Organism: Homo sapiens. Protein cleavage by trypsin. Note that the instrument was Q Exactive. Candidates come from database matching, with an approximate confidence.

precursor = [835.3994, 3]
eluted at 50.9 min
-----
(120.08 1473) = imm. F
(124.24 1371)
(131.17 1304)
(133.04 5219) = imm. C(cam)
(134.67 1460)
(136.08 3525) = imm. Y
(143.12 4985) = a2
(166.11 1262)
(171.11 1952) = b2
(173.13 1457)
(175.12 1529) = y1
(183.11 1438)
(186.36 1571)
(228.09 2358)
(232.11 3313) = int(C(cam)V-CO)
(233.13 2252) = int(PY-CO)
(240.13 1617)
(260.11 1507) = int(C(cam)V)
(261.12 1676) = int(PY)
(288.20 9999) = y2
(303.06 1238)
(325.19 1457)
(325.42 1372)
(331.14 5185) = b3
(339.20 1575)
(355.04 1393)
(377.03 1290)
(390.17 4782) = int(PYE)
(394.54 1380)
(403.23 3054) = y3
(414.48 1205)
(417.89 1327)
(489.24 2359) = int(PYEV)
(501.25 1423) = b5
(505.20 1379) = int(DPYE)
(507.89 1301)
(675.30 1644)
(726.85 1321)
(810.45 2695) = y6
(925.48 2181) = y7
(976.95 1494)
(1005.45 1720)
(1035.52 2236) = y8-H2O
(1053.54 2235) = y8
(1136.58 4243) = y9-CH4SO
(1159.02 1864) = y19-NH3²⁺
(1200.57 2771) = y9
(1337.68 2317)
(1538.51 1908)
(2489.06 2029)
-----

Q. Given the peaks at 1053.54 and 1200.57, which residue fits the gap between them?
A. Gap of 147.03 observed, consistent with residue mass 147.04 for methionine (M) with oxidation.

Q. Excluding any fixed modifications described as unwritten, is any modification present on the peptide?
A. Yes, it carries carbamidomethylation on C3 and oxidation on M13.

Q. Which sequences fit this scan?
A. GIC(cam)VADPYEVTVM(ox)QDFFIDLR
Probability correct: 99%